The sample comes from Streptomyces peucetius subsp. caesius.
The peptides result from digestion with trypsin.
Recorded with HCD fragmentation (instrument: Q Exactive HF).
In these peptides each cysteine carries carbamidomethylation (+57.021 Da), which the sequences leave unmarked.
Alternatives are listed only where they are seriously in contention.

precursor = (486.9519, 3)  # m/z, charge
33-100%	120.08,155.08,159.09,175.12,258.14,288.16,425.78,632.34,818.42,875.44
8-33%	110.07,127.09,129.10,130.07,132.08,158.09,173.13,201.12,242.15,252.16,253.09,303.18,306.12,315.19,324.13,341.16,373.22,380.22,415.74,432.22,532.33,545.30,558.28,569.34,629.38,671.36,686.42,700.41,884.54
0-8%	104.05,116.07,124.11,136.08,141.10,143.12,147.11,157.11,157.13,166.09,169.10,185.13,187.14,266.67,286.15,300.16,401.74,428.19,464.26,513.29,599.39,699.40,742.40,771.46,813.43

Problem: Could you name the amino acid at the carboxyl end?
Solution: Arginine [R].

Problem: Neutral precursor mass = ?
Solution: Take the m/z, subtract 1.00728, multiply what remains by 3, and you get 1457.834 Da.

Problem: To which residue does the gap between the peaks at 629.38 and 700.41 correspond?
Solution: The residue mass of alanine (A) is 71.04, which matches the gap of 71.03.

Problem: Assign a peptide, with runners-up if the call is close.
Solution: RRFDLAAPPLFR [0.99]

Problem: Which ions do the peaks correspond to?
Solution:
288.16: b4++
175.12: y1+
120.08: imm F
629.38: y5+
532.33: y4+
884.54: y8+
415.74: b7++
700.41: y6+
315.19: y5++
380.22: b6++
158.09: y1-NH3+
671.36: b5-NH3+
558.28: b4-NH3+
771.46: y7+
464.26: b8++
813.43: b7-NH3+
157.11: b2++
266.67: y4++
742.40: b6-NH3+

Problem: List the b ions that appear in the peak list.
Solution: b2, b4, b6, b7 and b8.